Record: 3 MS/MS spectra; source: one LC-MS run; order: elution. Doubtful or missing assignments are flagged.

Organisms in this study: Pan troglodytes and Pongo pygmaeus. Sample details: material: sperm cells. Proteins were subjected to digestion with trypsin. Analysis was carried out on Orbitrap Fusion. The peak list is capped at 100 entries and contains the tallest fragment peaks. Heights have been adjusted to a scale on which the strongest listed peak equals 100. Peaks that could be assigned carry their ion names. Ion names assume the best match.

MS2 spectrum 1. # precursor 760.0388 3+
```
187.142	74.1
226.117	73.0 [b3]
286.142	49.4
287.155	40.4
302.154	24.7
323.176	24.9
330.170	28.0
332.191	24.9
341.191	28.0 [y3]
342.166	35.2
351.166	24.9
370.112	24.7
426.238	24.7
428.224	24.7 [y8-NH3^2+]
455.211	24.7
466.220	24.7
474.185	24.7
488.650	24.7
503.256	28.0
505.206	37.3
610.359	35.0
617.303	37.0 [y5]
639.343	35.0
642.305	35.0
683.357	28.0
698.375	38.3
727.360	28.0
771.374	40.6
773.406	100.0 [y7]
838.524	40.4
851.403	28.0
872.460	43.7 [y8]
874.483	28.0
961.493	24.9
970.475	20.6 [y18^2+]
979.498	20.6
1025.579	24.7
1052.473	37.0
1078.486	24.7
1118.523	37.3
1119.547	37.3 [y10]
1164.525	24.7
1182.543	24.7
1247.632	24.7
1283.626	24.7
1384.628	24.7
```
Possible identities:
1. GPAIGIDLGTTYSC(cam)VGVFQ(deam)HGK, probability 85%
Error: -6.8 ppm; Explained intensity: 24%; Cleavages seen: 7 of 21

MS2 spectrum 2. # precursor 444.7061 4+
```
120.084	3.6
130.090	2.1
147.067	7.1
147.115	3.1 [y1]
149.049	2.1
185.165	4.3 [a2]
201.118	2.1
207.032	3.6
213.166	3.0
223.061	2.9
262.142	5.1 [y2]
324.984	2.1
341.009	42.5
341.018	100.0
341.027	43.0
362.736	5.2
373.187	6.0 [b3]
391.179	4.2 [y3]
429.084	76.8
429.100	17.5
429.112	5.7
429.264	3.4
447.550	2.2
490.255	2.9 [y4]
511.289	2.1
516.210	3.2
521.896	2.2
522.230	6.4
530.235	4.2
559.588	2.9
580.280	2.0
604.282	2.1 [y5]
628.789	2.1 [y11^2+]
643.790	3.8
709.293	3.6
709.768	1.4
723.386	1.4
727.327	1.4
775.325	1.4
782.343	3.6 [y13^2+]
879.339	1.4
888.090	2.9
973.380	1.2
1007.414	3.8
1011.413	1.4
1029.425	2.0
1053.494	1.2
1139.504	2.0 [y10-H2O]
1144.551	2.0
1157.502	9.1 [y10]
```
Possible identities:
1. VIC(cam)FVDVSTLNVEDK with a calcium ion in place of two protons (+37.947 Da); the site is not settled, probability 40%

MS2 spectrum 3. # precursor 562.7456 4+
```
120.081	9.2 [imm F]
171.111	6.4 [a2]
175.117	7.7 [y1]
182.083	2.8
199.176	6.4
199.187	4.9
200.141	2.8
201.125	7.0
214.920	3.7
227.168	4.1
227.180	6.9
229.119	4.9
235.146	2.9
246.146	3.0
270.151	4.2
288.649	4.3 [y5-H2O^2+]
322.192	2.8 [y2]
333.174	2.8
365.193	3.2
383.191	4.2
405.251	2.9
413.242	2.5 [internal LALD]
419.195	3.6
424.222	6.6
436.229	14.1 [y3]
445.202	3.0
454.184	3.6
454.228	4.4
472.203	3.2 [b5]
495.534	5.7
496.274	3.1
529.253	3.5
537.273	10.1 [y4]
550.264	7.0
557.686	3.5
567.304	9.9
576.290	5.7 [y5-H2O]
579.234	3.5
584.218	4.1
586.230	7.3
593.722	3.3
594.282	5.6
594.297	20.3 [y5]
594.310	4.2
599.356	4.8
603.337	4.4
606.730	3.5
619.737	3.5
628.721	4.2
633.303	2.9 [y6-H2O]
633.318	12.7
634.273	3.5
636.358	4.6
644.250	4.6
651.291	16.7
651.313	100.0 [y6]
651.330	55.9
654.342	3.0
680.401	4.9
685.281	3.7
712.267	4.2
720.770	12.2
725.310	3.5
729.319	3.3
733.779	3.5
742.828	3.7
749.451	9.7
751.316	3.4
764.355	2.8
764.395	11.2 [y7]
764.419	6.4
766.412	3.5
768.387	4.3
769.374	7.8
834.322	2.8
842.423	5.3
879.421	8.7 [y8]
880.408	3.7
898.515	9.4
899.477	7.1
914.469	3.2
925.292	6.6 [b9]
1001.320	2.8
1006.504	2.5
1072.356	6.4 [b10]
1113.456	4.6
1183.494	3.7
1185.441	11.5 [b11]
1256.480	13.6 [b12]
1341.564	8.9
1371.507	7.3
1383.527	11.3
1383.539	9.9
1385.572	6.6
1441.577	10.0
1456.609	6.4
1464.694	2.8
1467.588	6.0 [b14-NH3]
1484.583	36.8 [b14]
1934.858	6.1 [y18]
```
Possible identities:
1. TPDGTENGDFLALDLGGTNFR plus a calcium ion in place of two protons (+37.947 Da), site not determined, probability 90%